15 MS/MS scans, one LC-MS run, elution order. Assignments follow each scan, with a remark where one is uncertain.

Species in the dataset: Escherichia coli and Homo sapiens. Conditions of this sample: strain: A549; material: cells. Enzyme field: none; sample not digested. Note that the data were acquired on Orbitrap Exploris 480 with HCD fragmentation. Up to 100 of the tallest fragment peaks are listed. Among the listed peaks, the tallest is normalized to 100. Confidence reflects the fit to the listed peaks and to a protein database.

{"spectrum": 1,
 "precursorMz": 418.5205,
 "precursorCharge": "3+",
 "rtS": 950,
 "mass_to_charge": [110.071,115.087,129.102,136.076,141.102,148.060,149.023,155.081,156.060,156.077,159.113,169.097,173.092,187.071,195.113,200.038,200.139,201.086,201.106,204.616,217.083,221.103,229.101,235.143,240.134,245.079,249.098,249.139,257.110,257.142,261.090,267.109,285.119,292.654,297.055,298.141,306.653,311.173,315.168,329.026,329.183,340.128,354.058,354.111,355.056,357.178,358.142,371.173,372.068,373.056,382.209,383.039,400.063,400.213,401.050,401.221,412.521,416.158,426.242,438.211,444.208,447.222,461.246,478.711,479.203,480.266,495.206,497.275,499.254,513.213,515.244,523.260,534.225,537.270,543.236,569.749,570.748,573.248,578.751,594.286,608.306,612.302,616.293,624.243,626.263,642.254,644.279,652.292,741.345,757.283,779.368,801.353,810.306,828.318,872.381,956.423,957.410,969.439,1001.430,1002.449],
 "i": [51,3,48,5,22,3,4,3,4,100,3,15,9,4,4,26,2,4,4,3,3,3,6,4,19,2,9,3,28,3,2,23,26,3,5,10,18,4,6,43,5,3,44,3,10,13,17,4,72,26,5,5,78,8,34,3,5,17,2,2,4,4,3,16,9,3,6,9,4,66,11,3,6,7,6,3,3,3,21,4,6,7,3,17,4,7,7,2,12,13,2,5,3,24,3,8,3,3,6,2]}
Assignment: unidentified

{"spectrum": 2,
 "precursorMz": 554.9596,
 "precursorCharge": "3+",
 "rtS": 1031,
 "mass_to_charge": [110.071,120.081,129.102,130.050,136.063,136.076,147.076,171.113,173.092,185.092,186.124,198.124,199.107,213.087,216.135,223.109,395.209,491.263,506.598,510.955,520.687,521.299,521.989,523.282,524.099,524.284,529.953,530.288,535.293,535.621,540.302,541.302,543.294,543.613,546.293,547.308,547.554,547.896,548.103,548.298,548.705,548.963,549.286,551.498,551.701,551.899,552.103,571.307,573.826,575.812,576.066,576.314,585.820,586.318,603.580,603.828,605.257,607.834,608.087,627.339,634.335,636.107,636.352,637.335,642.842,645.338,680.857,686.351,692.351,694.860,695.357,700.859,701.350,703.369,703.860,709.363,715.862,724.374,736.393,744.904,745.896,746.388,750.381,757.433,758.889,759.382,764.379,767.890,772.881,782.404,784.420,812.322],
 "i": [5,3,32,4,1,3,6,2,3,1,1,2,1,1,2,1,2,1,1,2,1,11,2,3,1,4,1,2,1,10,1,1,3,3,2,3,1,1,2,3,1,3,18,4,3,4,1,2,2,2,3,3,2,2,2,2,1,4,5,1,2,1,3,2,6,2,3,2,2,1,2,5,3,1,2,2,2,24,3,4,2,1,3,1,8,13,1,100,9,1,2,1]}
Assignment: KSYNEQRIRQNVQ
Reliability: confident
Alternatives: n/a
Formula: C69H115N25O23
Share of listed intensity explained: 51%
Bond coverage: 8 of 12
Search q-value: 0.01
Residues whose order the peaks leave open: Q6-R7, I8-N11
Assigned peaks:
y1-NH3	130.050
immonium Y	136.076
y1	147.076
b2-H2O	198.124
b2-NH3	199.107
b2	216.135
y8++	521.299
p-H2O+++	548.963
p-NH3+++	549.286
y9++	585.820
y9++ iso1	586.318
b5-NH3	605.257
y10++	642.842
b11-NH3++	700.859
b11++	709.363
y11-NH3++	715.862
y11++	724.374
y6	757.433
y12-NH3++	759.382
y12++	767.890

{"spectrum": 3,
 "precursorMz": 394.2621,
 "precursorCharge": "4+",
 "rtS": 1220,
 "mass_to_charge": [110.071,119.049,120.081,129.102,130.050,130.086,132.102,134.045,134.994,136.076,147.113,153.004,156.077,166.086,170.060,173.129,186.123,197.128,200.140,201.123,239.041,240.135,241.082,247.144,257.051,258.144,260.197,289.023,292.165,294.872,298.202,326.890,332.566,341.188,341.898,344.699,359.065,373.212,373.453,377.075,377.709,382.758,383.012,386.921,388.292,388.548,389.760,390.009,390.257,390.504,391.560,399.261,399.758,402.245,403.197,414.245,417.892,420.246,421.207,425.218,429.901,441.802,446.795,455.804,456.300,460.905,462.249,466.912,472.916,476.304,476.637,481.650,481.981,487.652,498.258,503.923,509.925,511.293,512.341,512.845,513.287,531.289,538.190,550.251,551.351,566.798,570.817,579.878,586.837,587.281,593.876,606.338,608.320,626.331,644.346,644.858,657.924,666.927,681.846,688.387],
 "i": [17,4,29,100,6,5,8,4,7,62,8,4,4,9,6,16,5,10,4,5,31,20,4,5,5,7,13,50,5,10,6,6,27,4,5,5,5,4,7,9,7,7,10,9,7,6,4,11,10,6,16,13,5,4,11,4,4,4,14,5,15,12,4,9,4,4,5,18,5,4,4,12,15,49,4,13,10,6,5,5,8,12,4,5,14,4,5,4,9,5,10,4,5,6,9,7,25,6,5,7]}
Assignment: KRERVKILYKKI
Reliability: probable
Alternatives: n/a
Formula: C73H132N22O16
Share of listed intensity explained: 22%
Bond coverage: 7 of 11
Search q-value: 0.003
Residues whose order the peaks leave open: K1-E3, R4-K6
Assigned peaks:
y1	132.102
immonium Y	136.076
y2	260.197
b8+++	341.898
y3	388.292
p-H2O++++	389.760
p-NH3++++	390.009
b6-H2O++	390.257
b6++	399.261
b3	414.245
b7-H2O++	446.795
b7++	455.804
b11+++	481.650
b11+++ iso1	481.981
b8++	512.341
b8++ iso1	512.845
y4	551.351
b9++	593.876
b10++	657.924

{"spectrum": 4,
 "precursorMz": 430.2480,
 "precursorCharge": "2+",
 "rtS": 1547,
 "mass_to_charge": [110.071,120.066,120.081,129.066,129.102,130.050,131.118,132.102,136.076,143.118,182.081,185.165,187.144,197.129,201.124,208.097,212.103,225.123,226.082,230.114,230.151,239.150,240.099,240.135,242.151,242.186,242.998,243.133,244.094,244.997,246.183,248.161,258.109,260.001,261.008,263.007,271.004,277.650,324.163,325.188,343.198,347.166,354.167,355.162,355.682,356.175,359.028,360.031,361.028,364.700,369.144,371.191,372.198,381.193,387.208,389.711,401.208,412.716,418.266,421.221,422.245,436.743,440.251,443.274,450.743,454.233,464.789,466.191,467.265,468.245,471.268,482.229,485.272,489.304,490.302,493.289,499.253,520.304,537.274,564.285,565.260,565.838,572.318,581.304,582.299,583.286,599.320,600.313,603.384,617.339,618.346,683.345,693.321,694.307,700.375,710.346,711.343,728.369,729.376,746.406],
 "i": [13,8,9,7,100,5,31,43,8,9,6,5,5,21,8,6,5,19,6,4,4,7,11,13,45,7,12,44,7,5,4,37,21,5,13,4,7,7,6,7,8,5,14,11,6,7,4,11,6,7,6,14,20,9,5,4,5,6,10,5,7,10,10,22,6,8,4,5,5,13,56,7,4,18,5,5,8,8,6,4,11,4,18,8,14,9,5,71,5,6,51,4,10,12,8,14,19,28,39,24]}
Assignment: LQEAGIKT
Reliability: confident
Alternatives: n/a
Formula: C37H66N10O13
Share of listed intensity explained: 27%
Bond coverage: 7 of 7
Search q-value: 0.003
Residues whose order the peaks leave open: none
Assigned peaks:
y1	120.066
y4-NH3++	201.124
b2-NH3	225.123
y2-H2O	230.151
internal EAG-H2O	240.099
b2	242.151
y2	248.161
internal EAG	258.109
a3	343.198
b3-NH3	354.167
y7-H2O++	364.700
b3	371.191
y4	418.266
b5-NH3	482.229
y5	489.304
b5	499.253
y6	618.346
y7-NH3	729.376
y7	746.406

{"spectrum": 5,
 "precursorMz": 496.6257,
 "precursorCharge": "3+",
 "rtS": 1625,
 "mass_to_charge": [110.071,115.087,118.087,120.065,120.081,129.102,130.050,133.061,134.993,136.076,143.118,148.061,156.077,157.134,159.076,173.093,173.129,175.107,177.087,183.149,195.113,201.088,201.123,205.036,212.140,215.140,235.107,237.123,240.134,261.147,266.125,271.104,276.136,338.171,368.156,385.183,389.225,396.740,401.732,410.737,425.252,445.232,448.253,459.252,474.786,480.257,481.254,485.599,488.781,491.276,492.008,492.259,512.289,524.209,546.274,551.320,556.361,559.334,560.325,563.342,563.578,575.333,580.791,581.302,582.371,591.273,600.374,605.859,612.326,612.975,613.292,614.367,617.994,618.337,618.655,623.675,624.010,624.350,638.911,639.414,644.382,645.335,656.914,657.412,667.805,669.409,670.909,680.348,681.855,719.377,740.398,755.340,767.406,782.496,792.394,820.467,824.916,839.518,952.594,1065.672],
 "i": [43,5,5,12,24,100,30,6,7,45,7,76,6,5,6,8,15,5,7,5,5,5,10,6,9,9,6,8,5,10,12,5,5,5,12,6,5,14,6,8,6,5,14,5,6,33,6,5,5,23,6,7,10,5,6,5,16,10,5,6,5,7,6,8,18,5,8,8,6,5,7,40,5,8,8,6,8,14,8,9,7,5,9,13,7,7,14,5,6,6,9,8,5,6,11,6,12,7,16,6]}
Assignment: KM(+15.99)IGIKKVQGGALE
Reliability: likely
Alternatives: n/a
Assigned peaks:
y1-H2O	130.050
y1	148.061
b3++	195.113
b2-CH4SO	212.140
y2	261.147
b2	276.136
b3	389.225
b5	559.334
b12-NH3++	605.859
b12++	614.367
b6-H2O	669.409
b13++	670.909

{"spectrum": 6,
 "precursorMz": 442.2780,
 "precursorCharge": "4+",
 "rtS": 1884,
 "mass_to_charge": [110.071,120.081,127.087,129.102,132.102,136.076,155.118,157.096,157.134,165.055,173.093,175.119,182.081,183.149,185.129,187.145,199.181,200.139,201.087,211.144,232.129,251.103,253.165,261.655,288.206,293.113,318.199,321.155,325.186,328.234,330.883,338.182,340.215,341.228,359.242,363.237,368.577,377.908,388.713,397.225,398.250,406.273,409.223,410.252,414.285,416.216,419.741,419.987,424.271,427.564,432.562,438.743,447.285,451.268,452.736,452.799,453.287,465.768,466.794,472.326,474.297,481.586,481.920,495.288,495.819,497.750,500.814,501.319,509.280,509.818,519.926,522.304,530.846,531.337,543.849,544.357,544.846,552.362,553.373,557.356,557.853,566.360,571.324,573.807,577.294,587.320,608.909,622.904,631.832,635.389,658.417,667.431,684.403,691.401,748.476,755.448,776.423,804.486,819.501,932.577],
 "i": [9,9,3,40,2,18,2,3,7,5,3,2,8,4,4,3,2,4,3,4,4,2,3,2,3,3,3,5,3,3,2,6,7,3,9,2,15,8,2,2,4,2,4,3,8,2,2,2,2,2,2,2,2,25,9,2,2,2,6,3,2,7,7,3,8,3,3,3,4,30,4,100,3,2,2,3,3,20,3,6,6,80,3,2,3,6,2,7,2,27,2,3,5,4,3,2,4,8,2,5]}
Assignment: AKKHKRTPALIALRY
Reliability: probable
Alternatives: n/a
Formula: C81H140N26O18
Share of listed intensity explained: 55%
Bond coverage: 9 of 14
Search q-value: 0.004
Residues whose order the peaks leave open: A1-K2, H4-P8
Assigned peaks:
immonium H	110.071
immonium Y	136.076
internal AL-CO	157.134
y1	182.081
internal AL	185.129
b2	200.139
y4++	261.655
y5++	318.199
y2-NH3	321.155
b3	328.234
y2	338.182
b9+++	340.215
internal ALR	341.228
b10+++	377.908
b4-H2O	447.285
y3	451.268
b8++	474.297
b9-H2O++	500.814
b9-H2O++ iso1	501.319
b9++	509.818
y4	522.304
b10-H2O++	557.356
b10-H2O++ iso1	557.853
b10++	566.360
b11++	622.904
y5	635.389
b12++	658.417
y6	748.476
y7	819.501

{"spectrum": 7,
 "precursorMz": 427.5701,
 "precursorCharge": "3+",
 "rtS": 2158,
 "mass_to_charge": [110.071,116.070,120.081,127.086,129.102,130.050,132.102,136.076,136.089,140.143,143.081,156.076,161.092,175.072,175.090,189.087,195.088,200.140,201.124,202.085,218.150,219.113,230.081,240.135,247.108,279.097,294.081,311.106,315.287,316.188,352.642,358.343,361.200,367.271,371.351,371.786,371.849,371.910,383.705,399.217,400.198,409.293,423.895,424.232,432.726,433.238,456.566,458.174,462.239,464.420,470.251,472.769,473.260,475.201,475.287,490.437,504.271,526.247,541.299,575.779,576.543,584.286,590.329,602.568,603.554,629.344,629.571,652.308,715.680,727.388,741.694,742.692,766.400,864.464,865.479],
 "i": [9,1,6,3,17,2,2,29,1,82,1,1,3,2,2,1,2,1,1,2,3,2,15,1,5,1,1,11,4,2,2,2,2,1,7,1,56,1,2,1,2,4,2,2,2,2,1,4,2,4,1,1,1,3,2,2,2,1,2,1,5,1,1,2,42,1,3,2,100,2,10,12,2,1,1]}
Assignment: VGVYSAKNATAVT
Reliability: unlikely
Alternatives: KALCVGPAPLPSQ (unlikely)
The fragments do not clearly separate these candidates.
Assigned peaks (first sequence):
a2	129.102
immonium Y	136.076
y2-H2O	201.124
y10-H2O++	504.271

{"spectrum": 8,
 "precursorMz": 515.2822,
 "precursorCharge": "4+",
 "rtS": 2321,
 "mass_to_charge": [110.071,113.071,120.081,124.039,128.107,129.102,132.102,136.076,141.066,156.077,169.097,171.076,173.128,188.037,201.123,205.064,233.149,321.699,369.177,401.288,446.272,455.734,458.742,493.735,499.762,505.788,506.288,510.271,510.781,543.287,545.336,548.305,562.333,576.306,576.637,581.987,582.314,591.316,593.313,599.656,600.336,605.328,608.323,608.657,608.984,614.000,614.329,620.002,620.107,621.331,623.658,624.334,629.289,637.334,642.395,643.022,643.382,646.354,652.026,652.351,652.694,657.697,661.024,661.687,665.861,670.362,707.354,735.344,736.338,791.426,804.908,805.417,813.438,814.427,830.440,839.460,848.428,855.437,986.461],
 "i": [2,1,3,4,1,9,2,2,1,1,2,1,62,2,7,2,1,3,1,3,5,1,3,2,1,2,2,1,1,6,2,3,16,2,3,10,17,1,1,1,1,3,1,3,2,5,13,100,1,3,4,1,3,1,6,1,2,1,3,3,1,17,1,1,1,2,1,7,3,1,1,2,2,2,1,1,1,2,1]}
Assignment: SLNTFRSEKRYSRSLTI
Reliability: probable
Alternatives: n/a
Formula: C89H148N28O28
Share of listed intensity explained: 58%
Bond coverage: 8 of 16
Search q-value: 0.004
Residues whose order the peaks leave open: F5-E8, K9-R10, Y11-L15
Assigned peaks:
immonium F	120.081
y1	132.102
immonium Y	136.076
a2	173.128
b2	201.123
y2	233.149
p-H2O++++	510.781
y13+++	548.305
y9++	562.333
y14+++	581.987
y15+++	620.002
y16+++	657.697
b13-NH3++	804.908
b13-NH3++ iso1	805.417
y7	839.460
b14-NH3++	848.428

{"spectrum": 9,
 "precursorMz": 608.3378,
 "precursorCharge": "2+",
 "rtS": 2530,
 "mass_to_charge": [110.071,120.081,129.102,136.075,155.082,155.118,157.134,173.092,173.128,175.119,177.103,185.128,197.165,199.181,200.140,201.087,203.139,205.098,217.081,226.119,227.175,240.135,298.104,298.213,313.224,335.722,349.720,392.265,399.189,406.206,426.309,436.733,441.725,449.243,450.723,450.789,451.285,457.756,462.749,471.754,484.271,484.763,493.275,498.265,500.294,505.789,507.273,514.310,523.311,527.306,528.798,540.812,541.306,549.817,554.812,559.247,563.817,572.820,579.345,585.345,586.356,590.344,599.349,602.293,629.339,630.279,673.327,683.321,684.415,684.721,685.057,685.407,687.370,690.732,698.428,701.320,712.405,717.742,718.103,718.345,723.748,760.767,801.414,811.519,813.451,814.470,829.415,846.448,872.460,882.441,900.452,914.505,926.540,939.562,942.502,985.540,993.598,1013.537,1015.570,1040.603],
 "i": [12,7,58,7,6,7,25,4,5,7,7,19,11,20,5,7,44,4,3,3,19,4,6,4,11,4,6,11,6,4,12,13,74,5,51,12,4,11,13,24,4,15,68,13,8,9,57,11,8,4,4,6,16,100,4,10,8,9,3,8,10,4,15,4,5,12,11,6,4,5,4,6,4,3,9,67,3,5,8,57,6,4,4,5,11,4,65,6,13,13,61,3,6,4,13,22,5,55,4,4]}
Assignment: (+42.01)-GTDSRAAKALLA
Reliability: confident
Alternatives: n/a
Formula: C51H90N16O18
Share of listed intensity explained: 52%
Bond coverage: 9 of 11
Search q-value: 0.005
Residues whose order the peaks leave open: G1-T2, S4-R5
Assigned peaks:
a2	173.092
y2-H2O	185.128
internal LL-CO	199.181
internal AK	200.140
b2	201.087
y2	203.139
internal TD	217.081
internal LL	227.175
b3-H2O	298.104
y3-H2O	298.213
internal KAL	313.224
b8-H2O++	406.206
internal KALL	426.309
b9-H2O++	441.725
y9++	450.789
b10-H2O++	498.265
b10++	507.273
y11-H2O++	549.817
b11-H2O++	554.812
b5	559.247
b11++	563.817
a6	602.293
b6	630.279
a7	673.327
b7	701.320
b8	829.415
a9	872.460
b9-H2O	882.441
b9	900.452
a10	985.540
b10	1013.537

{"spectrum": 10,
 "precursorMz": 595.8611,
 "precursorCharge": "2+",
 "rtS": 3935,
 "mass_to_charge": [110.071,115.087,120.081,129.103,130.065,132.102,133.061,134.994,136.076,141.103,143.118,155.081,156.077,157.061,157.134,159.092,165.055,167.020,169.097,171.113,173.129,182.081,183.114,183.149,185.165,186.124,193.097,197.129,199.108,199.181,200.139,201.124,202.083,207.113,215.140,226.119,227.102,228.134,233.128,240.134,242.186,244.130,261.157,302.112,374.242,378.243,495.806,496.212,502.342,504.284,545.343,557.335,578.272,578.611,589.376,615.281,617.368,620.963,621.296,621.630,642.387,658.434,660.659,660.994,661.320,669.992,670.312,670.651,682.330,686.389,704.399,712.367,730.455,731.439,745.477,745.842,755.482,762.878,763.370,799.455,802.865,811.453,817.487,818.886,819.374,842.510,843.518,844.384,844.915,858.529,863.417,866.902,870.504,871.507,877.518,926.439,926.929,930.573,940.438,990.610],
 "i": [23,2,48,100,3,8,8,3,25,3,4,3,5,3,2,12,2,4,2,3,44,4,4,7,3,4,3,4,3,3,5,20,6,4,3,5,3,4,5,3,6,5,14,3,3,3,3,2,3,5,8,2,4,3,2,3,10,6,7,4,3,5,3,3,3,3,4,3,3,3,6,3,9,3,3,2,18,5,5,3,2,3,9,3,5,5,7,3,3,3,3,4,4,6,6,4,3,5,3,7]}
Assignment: unidentified

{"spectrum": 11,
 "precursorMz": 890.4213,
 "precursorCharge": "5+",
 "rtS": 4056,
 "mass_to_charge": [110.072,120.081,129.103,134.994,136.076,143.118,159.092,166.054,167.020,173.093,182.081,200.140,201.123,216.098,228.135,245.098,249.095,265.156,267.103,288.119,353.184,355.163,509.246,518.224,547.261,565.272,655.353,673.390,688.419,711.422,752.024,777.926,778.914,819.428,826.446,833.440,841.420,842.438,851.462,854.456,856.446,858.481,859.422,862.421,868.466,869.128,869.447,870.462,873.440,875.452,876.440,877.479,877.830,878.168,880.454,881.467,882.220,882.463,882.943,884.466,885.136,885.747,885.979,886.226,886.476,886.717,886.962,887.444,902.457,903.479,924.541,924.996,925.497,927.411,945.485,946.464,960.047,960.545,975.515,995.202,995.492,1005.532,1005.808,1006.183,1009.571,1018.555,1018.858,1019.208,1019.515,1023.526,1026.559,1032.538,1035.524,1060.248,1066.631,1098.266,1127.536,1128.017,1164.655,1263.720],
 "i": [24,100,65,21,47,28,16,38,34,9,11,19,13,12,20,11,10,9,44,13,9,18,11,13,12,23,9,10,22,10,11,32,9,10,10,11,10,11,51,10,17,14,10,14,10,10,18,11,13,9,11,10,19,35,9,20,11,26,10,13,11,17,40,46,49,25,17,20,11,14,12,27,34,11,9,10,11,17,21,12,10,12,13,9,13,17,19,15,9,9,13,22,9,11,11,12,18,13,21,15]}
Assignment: unassigned

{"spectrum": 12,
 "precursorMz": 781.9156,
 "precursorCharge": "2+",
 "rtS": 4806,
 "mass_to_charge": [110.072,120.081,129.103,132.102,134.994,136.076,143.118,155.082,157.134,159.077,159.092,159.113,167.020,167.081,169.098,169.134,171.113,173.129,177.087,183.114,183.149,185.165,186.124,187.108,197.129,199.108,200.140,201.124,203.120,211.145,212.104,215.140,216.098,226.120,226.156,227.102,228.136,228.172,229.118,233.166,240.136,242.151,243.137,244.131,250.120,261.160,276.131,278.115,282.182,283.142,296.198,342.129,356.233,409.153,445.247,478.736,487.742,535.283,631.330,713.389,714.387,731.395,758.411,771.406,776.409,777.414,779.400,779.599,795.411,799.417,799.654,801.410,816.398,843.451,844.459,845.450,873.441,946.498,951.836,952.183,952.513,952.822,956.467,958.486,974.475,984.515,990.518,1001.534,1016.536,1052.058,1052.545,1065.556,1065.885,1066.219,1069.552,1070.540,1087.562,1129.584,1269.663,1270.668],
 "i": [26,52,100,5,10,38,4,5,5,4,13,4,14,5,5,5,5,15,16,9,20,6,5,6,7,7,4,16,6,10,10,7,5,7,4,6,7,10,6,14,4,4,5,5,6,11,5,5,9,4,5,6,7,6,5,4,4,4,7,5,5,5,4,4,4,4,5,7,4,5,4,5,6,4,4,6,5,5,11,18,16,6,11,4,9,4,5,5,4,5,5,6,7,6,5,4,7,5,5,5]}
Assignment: no confident match

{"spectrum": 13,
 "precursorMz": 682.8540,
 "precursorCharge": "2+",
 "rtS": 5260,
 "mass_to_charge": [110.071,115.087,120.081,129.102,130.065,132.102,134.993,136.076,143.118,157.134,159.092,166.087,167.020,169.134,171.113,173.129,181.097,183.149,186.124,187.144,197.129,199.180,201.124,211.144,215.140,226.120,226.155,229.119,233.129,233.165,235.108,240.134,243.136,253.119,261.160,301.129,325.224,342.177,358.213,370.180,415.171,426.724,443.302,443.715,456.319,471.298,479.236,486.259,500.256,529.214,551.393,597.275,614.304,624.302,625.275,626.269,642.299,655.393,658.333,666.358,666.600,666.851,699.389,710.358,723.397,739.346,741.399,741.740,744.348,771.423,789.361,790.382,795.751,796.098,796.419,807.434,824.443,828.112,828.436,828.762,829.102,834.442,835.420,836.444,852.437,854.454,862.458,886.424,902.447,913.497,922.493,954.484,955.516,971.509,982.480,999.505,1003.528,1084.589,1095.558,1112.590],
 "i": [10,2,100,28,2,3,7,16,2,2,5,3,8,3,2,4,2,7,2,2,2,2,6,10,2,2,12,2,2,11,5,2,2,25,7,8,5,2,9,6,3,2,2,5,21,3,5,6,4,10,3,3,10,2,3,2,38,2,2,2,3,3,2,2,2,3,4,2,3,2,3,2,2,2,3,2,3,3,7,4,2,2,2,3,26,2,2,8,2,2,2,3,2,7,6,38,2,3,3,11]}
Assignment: YHNNIPLFIFS
Reliability: probable
Alternatives: n/a
Formula: C67H93N15O16
Share of listed intensity explained: 61%
Bond coverage: 8 of 10
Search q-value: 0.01
Residues whose order the peaks leave open: Y1-H2, F10-S11
Assigned peaks:
immonium H	110.071
immonium F	120.081
immonium Y	136.076
internal IP-CO	183.149
internal IP	211.144
internal LF-CO	233.165
y2-H2O	235.108
y2	253.119
internal LF	261.160
b2	301.129
internal NNI	342.177
internal PLF	358.213
b6++	370.180
b3	415.171
b7++	426.724
internal IPLF	471.298
internal HNNI	479.236
b8++	500.256
b4	529.214
a5	614.304
b5-NH3	625.275
b5	642.299
b6	739.346
a7	824.443
b7	852.437
a8	971.509
b8-NH3	982.480
b8	999.505
a9	1084.589
b9-NH3	1095.558
b9	1112.590

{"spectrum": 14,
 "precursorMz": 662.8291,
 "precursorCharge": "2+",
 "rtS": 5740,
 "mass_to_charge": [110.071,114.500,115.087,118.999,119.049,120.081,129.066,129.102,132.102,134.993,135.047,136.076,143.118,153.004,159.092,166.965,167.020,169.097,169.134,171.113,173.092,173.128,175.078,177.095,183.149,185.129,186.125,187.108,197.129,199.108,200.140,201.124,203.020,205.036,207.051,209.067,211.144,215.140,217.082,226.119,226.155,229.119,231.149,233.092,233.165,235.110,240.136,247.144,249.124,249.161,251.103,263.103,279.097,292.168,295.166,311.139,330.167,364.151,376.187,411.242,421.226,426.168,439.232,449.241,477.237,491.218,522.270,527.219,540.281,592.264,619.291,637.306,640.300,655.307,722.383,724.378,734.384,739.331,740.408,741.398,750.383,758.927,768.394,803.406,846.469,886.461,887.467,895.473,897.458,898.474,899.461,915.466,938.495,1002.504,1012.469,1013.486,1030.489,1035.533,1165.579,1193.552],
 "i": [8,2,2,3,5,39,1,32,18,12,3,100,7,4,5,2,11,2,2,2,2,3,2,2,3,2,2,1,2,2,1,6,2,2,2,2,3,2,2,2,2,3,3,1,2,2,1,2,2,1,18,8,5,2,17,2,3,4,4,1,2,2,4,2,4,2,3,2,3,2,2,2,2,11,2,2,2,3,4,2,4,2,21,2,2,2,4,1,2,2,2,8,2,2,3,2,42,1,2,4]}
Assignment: KYFTDLFDYL
Reliability: confident
Alternatives: n/a
Formula: C66H89N11O18
Share of listed intensity explained: 64%
Bond coverage: 8 of 9
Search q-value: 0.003
Residues whose order the peaks leave open: K1-Y2
Assigned peaks:
immonium F	120.081
y1	132.102
immonium Y	136.076
internal DL-CO	201.124
internal TD	217.082
internal DL	229.119
internal FD-CO	235.110
internal FT	249.124
internal DY-CO	251.103
internal FD	263.103
internal DY	279.097
b2	292.168
y2	295.166
internal YF	311.139
internal TDL	330.167
internal FTD	364.151
b6-NH3++	376.187
a3	411.242
b3-H2O	421.226
internal FDY	426.168
b3	439.232
internal FTDL	477.237
b4-H2O	522.270
b4	540.281
b5	655.307
b6-H2O	750.383
b6	768.394
a7	887.467
b7-H2O	897.458
b7	915.466
b8-H2O	1012.469
b8	1030.489
b9	1193.552

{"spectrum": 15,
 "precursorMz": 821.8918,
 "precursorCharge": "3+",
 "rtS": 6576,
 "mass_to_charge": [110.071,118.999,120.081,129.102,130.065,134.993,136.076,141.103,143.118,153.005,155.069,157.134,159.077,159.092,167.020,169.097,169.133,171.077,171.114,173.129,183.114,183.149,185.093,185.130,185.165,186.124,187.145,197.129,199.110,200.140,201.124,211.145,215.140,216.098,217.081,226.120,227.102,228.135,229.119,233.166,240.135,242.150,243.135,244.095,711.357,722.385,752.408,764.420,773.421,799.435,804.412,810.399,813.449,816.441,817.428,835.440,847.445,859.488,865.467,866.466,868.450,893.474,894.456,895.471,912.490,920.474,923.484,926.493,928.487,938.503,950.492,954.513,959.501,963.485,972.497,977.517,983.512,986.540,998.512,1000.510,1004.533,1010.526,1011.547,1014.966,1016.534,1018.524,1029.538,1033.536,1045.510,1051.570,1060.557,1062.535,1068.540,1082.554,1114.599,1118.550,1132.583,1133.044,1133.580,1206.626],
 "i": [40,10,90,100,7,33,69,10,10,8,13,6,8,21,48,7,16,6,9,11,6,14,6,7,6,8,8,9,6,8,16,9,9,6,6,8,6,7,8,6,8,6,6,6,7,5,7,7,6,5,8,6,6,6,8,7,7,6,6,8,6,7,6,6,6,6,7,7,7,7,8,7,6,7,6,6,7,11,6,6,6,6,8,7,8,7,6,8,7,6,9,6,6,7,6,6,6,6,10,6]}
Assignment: unknown